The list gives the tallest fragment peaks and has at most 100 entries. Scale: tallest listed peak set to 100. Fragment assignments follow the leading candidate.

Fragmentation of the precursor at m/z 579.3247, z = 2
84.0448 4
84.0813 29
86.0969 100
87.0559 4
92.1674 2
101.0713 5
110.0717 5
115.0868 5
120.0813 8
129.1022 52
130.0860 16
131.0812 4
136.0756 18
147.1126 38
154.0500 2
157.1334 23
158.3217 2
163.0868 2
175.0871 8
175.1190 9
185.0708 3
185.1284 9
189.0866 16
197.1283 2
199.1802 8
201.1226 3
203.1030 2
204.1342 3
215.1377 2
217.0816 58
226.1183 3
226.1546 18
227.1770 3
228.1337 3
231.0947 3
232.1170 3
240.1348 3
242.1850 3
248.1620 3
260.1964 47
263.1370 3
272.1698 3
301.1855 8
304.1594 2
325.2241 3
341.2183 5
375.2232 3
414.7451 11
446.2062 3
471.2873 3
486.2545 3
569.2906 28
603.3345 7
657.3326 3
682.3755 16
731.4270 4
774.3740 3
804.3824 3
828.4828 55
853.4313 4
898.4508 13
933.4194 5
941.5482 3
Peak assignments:
mz,ion
147.1126,y1
260.1964,y2
375.2232,y3
603.3345,y5
731.4270,y6
828.4828,y7
414.7451,y7++
471.2873,y8++
217.0816,b2
898.4508,b8
129.1022,y1-H2O
130.0860,y1-NH3
242.1850,y2-H2O
486.2545,y4-H2O
189.0866,a2
226.1546,internal PK
325.2241,internal PKV
569.2906,internal PKVED
682.3755,internal PKVEDL
84.0448,Imm-E-H2O
84.0813,Imm-K-NH3
86.0969,Imm-L/I
Suggested sequence: SELPKVEDLK, 99%
Elemental formula: C51H88N12O18
Calculated monoisotopic mass: 1156.6340 Da
Precursor mass error: +0.8 ppm
Share of listed intensity explained: 73%
Backbone bonds with an ion: 7 of 9
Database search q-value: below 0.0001
Source protein: Eukaryotic peptide chain release factor GTP-binding subunit (SUP35, P05453)
Neutral mass: 1156.635 Da
Residues whose order the peaks leave open: S1-E2, V6-E7

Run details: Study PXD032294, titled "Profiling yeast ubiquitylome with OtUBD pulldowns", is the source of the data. The biological source of the sample is Saccharomyces cerevisiae. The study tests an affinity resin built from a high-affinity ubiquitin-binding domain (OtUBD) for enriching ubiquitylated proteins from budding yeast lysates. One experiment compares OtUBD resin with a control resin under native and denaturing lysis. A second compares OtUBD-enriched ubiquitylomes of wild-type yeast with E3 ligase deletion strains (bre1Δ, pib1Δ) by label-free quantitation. Digest: trypsin. What were the spectra measured on? Q Exactive.